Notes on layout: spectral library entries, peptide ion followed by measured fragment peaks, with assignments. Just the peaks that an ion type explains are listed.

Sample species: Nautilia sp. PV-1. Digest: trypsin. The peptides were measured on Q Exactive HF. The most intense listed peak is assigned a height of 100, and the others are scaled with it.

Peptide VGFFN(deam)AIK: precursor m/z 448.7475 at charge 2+
120.0809	100	immonium F
129.1023	45	a2
130.0863	13	y1-NH3
147.1127	30	y1
157.0970	29	b2
260.1968	32	y2
263.1019	13	FN(deam) internal
331.2334	30	y3
334.1389	23	FN(deam)A internal
446.2599	34	y4
481.2069	8	FFN(deam)A internal
593.3277	52	y5
740.3932	20	y6
797.4190	84	y7
P(correct): 99%